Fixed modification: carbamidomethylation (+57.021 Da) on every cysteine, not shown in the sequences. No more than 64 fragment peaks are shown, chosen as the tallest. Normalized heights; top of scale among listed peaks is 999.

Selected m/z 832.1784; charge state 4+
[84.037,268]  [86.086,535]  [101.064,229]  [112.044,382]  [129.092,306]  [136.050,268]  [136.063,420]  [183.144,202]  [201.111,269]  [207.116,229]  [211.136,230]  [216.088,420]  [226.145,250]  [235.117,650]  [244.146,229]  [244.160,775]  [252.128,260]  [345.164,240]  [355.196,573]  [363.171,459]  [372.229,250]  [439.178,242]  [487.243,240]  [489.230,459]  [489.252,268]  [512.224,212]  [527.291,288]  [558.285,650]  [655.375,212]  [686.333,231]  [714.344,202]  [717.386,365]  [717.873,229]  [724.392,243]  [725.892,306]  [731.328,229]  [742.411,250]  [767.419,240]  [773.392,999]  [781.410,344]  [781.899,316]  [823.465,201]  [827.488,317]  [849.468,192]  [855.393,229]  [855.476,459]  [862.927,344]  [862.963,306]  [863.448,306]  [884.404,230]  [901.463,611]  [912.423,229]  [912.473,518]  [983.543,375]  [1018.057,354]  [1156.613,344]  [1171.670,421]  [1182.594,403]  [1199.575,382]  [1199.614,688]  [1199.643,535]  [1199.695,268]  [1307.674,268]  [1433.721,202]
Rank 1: RLQEQSLQSEPHQYVPLYDIQSQADQPK
How sure: probable
Lower-ranked matches: nothing close
Chemical formula: C145H225N41O49; Calculated mass: 3324.6375 Da; Source protein: Surfactin synthase subunit 3 (srfAC, Q08787); Residues: 320-347; Precursor neutral mass: 3324.684 Da
Assignments:
773.39: y7
1199.61: b10
558.29: y5
355.20: y3-NH3
912.47: b15^2
855.48: b7
1182.59: b10-NH3
983.54: b8
781.41: b13^2
862.93: b14^2
527.29: b4
372.23: y3
724.39: b6-H2O
487.24: y4
686.33: y6
884.40: y8-NH3
1433.72: b12

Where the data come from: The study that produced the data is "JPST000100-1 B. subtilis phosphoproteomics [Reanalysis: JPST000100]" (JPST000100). Sample: Bacillus subtilis. Recorded for this sample: extract: phosphopeptide enrichment. Digested with trypsin. The measurements were made on TripleTOF 5600.